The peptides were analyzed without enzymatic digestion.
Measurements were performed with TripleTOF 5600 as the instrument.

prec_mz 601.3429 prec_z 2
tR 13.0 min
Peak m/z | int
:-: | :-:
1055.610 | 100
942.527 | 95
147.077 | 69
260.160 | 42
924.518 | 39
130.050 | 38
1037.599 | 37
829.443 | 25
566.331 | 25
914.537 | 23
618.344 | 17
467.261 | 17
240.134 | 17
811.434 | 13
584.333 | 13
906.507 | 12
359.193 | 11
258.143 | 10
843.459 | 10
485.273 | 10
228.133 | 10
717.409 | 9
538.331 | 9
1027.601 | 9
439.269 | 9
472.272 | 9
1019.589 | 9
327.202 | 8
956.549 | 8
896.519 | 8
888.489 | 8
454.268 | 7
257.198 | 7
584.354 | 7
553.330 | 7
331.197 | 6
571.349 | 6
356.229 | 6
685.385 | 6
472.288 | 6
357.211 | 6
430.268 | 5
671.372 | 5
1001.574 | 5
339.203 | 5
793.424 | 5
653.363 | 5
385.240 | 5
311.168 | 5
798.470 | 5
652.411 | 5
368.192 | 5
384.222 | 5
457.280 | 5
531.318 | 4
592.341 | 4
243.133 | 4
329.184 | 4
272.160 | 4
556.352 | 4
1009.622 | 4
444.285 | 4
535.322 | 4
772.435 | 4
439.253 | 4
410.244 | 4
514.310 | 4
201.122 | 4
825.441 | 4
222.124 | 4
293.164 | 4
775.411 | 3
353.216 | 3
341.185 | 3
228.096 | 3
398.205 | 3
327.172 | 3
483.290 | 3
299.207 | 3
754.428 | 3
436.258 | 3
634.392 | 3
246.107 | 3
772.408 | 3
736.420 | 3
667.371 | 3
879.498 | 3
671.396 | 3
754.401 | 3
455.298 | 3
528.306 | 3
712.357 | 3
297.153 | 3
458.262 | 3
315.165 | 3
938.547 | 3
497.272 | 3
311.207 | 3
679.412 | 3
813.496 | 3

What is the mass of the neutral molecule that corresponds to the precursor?
1200.671 Da, i.e. (m/z − 1.00728) × 2.

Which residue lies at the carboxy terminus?
The residue is glutamine (Q).

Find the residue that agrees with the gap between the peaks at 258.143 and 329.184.
The spacing comes out at 71.041. That corresponds to alanine (A), residue mass 71.037.

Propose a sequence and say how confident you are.
EKAGVVSTGLIQ
P(correct): 0.99
Alternative assignments: -

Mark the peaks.
y_1-NH3 = 130.050, y_1 = 147.077, int. STG-H2O = 228.096, int. AGV = 228.133, b_2-H2O = 240.134, y_2-NH3 = 243.133, int. STG = 246.107, b_2 = 258.143, y_2 = 260.160, int. TGL = 272.160, b_3-H2O = 311.168, int. AGVV = 327.202, b_3 = 329.184, int. KAGV = 356.229, int. STGL = 359.193, b_4-H2O = 368.192, y_4 = 430.268, a_5 = 457.280, b_5-H2O = 467.261, b_5 = 485.273, b_11^2 = 528.306, y_5 = 531.318, b_6-H2O = 566.331, b_6 = 584.333, precursor-H2O^2 = 592.341, y_6 = 618.344, b_7-H2O = 653.363, b_7 = 671.372, y_7 = 717.409, b_8-H2O = 754.401, b_8 = 772.408, y_8-H2O = 798.470, b_9-H2O = 811.434, b_9 = 829.443, a_10 = 914.537, b_10-H2O = 924.518, b_10 = 942.527, b_11-H2O = 1037.599, b_11 = 1055.610

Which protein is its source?
HLA class II histocompatibility antigen, DR beta 3 chain (HLA-DRB3, P79483), residues 167 to 178; it is shared, with other genes numbering 2.

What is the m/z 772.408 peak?
m/z 772.408 = b_8; the first 8 residues (EKAGVVST), charge 1+.

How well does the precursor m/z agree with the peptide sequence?
The expected m/z is 601.3430, making the error -0.1 ppm.